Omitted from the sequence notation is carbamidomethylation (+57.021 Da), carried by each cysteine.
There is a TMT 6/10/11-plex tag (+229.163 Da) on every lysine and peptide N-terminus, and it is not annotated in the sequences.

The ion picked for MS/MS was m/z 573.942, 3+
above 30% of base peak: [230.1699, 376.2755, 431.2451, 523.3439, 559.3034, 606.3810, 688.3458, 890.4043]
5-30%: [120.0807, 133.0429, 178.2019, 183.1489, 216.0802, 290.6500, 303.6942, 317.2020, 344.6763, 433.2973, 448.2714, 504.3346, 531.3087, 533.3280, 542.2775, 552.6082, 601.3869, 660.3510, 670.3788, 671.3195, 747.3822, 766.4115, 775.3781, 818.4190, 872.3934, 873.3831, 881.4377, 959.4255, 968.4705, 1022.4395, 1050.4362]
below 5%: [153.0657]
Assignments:
| m/z | ion |
|---|---|
| 376.2755 | y1 |
| 523.3439 | y2 |
| 670.3788 | y3 |
| 317.2020 | b1 |
| 431.2451 | b2 |
| 559.3034 | b3 |
| 688.3458 | b4 |
| 775.3781 | b5 |
| 890.4043 | b6 |
| 1050.4362 | b7 |
| 606.3810 | y3-CH4SO |
| 766.4115 | y4-CH4SO |
| 881.4377 | y5-CH4SO |
| 968.4705 | y6-CH4SO |
| 542.2775 | b3-NH3 |
| 671.3195 | b4-NH3 |
| 872.3934 | b6-H2O |
| 873.3831 | b6-NH3 |
| 531.3087 | a3 |
| 660.3510 | a4 |
| 747.3822 | a5 |
| 1022.4395 | a7 |
| 552.6082 | prec-CH4SO^3 |
| 120.0807 | imm(F) |
| 133.0429 | imm(C(cam)) |
| 230.1699 | cleaved tag |
Interpretation: SNQESDCM(+15.99)FK - 99%
Calculated monoisotopic mass: 1718.8010 Da | Intensity explained: 83% | Bond coverage: 9 of 9 | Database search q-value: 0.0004 | Species: Mus musculus | Precursor neutral mass: 1718.804 Da

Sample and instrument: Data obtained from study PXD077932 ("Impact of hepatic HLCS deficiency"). The sample was obtained from Mus musculus. Liver lysed in 8 M urea/TEAB, digested with LysC and trypsin, TMT 10-plex labelled, basic pH reverse-phase fractionation into 24 fractions, each run 2 h on Easy nLC 1200 with Orbitrap Fusion Lumos, HCD MS2. The sample: run type: fraction series; material: liver; genotype: Hlcs floxed; time: 24 h fasted; tmt mix: eGFP-injected control and iCre-injected Hlcs liver knockout; fraction: 19. Proteins were proteolysed with trypsin. Fragmentation: HCD; instrument: Orbitrap Fusion Lumos.